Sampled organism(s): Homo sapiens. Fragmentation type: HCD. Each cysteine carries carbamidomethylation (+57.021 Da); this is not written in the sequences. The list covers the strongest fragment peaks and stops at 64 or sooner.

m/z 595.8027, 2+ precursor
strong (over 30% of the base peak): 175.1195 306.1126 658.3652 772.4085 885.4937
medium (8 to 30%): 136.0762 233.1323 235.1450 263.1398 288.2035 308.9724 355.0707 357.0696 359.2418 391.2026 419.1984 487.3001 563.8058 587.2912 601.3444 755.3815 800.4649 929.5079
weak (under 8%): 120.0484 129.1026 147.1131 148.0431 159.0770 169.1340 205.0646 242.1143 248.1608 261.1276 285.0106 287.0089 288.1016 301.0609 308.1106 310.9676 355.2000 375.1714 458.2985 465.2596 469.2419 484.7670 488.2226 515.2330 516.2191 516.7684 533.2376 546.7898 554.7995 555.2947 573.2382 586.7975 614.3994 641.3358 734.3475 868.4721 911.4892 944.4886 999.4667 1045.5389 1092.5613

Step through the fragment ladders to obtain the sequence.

Converting the precursor at m/z 595.8027 (2+) to neutral mass gives 1189.591 Da.

In the y series, reading runs from the C-terminus and begins at water plus a proton (19.018):
y1 175.1195: +156.1017 = R
y2 288.2035: +113.0840 = L/I
y3 359.2418: +71.0383 = A
y4 487.3001: +128.0583 = Q
y5 601.3444: +114.0443 = N
y6 658.3652: +57.0208 = G
y7 772.4085: +114.0433 = N
y8 885.4937: +113.0852 = L/I
The last y ion falls 305.10 short of MH+, which corresponds to residues left unassigned

With a proton (1.007) as the starting point, the b ladder from the N-terminus reads:
b2 159.0770: +158.0697 = a gap (could be A + S, or G + T, in either order)
b3 306.1126: +147.0356 = M(+15.99)
b4 419.1984: +113.0858 = L/I
b5 533.2376: +114.0392 = N

That gives [gap 158.0697]M(+15.99)LNGNQALR; these steps do not settle the rest. Leu and Ile weigh the same, so both are written L.

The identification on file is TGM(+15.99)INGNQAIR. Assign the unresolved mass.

The gap of 158.0697 is TG, calculated 158.069.
The peptide's calculated mass is 1189.587 Da.

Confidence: 99%
Fragment ions: 772.4085 -> y7, 306.1126 -> b3, 885.4937 -> y8, 658.3652 -> y6, 175.1195 -> y1, 359.2418 -> y3, 288.2035 -> y2, 487.3001 -> y4, 391.2026 -> a4, 601.3444 -> y5, 755.3815 -> y7-NH3, 233.1323 -> int. M(+15.99)I-CO, 419.1984 -> b4, 563.8058 -> prec-CH4SO^2+, 587.2912 -> prec-NH3^2+, 533.2376 -> b5, 868.4721 -> y8-NH3, 516.2191 -> b5-NH3, 205.0646 -> int. GM(+15.99), 159.0770 -> b2, 242.1143 -> b3-CH4SO, 516.7684 -> y9^2+, 261.1276 -> int. M(+15.99)I, 573.2382 -> b6-NH3, 469.2419 -> b5-CH4SO, 288.1016 -> b3-H2O, 586.7975 -> prec-H2O^2+, 375.1714 -> int. M(+15.99)IN, 355.2000 -> b4-CH4SO, 999.4667 -> b10-NH3, 484.7670 -> y9-CH4SO^2+, 641.3358 -> y6-NH3, 515.2330 -> b5-H2O